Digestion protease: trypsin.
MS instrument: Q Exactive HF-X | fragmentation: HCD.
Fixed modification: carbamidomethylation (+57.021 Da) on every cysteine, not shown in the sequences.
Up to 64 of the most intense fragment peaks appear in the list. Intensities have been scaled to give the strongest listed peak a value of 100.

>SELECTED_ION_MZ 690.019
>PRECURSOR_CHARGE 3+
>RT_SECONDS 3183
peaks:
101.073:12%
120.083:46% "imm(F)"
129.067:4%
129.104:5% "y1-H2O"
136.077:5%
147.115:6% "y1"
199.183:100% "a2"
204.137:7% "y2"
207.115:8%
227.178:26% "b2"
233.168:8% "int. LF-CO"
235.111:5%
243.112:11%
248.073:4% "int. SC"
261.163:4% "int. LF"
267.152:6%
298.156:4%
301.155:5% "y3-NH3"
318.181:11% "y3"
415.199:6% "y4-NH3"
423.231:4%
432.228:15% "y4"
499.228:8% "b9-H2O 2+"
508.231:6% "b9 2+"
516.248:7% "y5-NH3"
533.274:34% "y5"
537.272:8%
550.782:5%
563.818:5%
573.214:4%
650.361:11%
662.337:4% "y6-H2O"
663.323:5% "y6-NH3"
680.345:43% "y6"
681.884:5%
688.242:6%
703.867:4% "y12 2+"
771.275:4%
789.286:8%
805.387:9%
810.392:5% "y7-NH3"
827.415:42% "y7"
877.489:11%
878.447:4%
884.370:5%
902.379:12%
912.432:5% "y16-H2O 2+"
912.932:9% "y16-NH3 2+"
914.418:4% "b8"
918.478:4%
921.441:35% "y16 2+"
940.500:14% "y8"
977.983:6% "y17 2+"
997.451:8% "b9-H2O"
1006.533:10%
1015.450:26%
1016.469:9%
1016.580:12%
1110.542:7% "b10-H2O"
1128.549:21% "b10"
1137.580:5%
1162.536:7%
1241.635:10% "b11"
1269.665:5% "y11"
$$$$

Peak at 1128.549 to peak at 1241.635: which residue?
Subtraction gives 113.086, which matches the residue mass of leucine or isoleucine (L/I) (113.084).

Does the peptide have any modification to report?
No, none to report.

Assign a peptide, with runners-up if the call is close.
LISCSTHDTLLFFTNNGK - 99%
Apparently also in the isolation window: GANMENILNFEK, 2+, precursor 690.34. Ions: b2 129.067 | b3 243.112 | y3 423.231 | y4 537.272 | y5 650.361 | y7 877.489 | y8 1006.533 | y9 1137.580